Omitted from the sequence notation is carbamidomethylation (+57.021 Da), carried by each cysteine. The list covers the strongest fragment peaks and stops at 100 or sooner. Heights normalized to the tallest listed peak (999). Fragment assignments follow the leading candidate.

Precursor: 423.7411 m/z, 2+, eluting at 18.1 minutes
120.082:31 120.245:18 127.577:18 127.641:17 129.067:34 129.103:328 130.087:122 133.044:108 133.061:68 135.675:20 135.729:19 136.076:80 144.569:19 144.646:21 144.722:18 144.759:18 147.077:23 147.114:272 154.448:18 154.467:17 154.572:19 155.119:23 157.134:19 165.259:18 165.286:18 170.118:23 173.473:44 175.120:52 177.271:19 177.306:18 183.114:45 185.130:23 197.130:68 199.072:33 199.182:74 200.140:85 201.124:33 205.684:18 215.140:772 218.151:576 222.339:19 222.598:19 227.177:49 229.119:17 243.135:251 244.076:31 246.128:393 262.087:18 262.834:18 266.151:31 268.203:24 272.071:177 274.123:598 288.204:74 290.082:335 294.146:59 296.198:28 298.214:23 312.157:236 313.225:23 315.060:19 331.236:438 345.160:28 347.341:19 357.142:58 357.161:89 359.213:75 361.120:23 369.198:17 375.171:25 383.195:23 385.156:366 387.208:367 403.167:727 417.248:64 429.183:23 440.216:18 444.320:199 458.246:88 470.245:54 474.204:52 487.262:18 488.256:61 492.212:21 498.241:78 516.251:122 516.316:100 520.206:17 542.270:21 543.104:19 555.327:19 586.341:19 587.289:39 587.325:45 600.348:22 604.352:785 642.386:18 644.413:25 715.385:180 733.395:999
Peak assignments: y(6) at 733.395, y(5) at 604.352, a(2) at 215.140, b(3) at 403.167, CL internal at 274.123, y(2) at 218.151, y(3) at 331.236, CL-CO internal at 246.128, CLI internal at 387.208, b(3)-H2O at 385.156, EC internal at 290.082, y(1)-H2O at 129.103, y(1) at 147.114, b(2) at 243.135, y(4) at 444.320, y(6)-H2O at 715.385, EC-H2O internal at 272.071, y(1)-NH3 at 130.087, b(4) at 516.251, imm C(cam) at 133.044, CLIA internal at 458.246, y(2)-H2O at 200.140, b(4)-H2O at 498.241, LI-CO internal at 199.182, a(4) at 488.256, LI internal at 227.177, y(5)-NH3 at 587.325, y(2)-NH3 at 201.124, a(3) at 375.171, IA internal at 185.130, y(3)-H2O at 313.225, LIA internal at 298.214, IA-CO internal at 157.134, EC-CO internal at 262.087
Rank 1: IECLIAK
Chance of being right: 0.99
Backbone bonds with an ion: 6 of 6; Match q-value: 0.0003; Order taken from the database: none

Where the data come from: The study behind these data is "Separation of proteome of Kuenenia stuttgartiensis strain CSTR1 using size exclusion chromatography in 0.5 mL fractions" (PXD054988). The material is from Candidatus Kuenenia stuttgartensis. The sample: run type: fraction series; strain: CSTR1; material: cell extract; extract: size exclusion fraction F3 (0.5 mL); fraction: F3. Digestion protease: trypsin. Acquired on Orbitrap Fusion with HCD.